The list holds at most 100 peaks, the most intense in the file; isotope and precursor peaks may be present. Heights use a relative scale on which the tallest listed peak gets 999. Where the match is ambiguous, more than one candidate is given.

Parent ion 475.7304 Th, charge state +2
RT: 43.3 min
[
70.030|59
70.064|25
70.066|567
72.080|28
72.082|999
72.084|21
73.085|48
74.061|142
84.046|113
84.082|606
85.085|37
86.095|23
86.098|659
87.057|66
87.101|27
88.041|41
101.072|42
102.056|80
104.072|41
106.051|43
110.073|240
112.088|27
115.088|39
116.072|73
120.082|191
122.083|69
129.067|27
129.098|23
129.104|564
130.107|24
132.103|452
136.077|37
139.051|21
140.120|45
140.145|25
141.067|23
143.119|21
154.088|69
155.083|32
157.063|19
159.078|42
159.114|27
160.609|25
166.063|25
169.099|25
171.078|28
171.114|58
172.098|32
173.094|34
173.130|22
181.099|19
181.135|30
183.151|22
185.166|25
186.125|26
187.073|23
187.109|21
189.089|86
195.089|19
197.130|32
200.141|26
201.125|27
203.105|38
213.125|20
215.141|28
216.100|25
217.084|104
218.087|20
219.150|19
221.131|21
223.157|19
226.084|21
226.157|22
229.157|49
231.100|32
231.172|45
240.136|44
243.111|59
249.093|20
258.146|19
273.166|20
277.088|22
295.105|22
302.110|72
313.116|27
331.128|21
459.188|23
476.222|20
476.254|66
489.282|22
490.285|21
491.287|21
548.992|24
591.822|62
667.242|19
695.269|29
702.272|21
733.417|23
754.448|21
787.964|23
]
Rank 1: SENQSSSVL
P(correct): 98%
Alternative assignments: none in contention
Mods: none
Explained intensity: 24%
Cleavages seen: 5 of 8
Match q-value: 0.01
Source protein: Very large A-kinase anchor protein (CRYBG3, Q68DQ2)
Protein's organism: Homo sapiens
Precursor neutral mass: 949.446 Da
Order not shown by the fragments: S1-E2
Fragment ions: 72.080 immonium V, 84.046 immonium E-H2O, 86.098 immonium L/I, 87.057 immonium N, 87.101 immonium L/I 13C, 101.072 immonium Q, 102.056 immonium E, 132.103 y1, 189.089 a2, 217.084 b2, 218.087 b2 13C, 231.172 y2, 313.116 b3-H2O, 331.128 b3, 459.188 b4, 702.272 b7-H2O

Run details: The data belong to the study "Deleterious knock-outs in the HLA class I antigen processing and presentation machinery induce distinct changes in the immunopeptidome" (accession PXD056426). Source species: Homo sapiens. The samples were not digested with a protease. Acquisition: HCD on Q Exactive HF.